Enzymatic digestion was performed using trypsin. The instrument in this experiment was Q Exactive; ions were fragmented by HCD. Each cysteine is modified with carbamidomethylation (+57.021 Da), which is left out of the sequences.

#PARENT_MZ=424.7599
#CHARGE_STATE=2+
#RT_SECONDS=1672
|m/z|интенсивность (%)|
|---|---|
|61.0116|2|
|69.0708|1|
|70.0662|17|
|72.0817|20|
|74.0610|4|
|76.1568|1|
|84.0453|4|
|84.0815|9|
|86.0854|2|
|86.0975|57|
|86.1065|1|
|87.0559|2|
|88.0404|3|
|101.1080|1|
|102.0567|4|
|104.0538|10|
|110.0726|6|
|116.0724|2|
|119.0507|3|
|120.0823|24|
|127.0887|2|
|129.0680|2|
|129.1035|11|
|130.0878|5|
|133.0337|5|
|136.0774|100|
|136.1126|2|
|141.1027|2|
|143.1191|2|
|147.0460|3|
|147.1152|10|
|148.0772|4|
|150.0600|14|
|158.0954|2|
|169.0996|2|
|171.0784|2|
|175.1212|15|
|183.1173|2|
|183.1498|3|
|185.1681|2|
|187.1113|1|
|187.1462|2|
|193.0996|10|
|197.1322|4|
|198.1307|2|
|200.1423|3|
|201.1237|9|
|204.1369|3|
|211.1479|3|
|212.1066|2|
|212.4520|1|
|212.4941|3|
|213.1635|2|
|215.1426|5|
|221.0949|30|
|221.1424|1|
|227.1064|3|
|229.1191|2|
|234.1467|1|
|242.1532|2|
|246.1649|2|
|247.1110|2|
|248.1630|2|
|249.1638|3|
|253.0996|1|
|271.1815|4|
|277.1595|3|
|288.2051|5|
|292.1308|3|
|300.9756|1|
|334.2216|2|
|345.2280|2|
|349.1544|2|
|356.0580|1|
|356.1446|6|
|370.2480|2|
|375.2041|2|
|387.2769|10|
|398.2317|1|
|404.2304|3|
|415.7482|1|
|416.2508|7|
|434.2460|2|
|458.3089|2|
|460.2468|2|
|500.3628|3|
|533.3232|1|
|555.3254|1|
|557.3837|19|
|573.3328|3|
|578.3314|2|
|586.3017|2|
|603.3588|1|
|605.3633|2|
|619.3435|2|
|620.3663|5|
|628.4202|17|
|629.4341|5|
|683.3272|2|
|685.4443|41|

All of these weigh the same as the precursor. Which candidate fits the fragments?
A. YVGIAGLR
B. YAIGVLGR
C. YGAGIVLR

C fits best.

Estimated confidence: firm, 99%
Annotated peaks:
y(1)	175.1212
y(2)	288.2051
y(3)	387.2769
y(4)	500.3628
y(5)	557.3837
y(6)	628.4202
y(7)	685.4443
b(2)	221.0949
b(3)	292.1308
b(4)	349.1544
y(1)-NH3	158.0954
y(2)-NH3	271.1815
y(3)-NH3	370.2480
a(2)	193.0996
precursor-H2O²⁺	415.7482
internal GA	129.0680
internal IV-CO	185.1681
internal IV	213.1635
internal AGI	242.1532
V immonium	72.0817
L/I immonium	86.0975
Y immonium	136.0774